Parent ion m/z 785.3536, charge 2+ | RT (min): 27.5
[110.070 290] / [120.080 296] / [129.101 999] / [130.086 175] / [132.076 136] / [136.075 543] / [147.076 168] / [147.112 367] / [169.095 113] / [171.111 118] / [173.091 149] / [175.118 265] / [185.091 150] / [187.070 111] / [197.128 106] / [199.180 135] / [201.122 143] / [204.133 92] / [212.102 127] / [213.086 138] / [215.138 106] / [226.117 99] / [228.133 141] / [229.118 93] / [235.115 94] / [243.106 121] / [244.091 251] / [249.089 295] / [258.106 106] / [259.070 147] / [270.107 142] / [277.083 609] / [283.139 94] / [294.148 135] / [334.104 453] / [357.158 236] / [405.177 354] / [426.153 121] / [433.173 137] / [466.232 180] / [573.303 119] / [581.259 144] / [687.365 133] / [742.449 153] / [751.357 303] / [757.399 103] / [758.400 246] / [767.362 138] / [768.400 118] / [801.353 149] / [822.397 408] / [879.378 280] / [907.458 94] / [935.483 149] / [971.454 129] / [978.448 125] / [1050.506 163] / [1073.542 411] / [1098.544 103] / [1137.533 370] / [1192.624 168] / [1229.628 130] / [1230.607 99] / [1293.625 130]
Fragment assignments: 147.11 y1 | 294.15 y2 | 466.23 y4 | 581.26 y5 | 751.36 y7 | 822.40 y8 | 935.48 y9 | 1050.51 y10 | 1137.53 y11 | 1293.63 y13 | 277.08 b2 | 334.10 b3 | 433.17 b4 | 129.10 y1-H2O | 130.09 y1-NH3 | 687.37 y7-CH4SO | 758.40 y8-CH4SO | 1073.54 y11-CH4SO | 1229.63 y13-CH4SO | 213.09 b2-CH4SO | 259.07 b2-H2O | 270.11 b3-CH4SO | 971.45 b10-H2O | 249.09 a2 | 405.18 a4
Suggested sequence: M(+15.99)EGVSDIAGIDTAM(+15.99)K
Confidence: high, 90%
Elemental formula: C63H108N16O26S2
Monoisotopic mass: 1568.7062 Da
Explained intensity: 53%
Backbone bonds with an ion: 11 of 14
Order not fixed by the main ion series: M1-E2, G9-I10, T12-A13

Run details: The sample: organism: human gut metagenome; material: feces (ex vivo cultured gut microbiota). Protease used: trypsin. Fragment spectra were generated by HCD and measured on Orbitrap Exploris 480.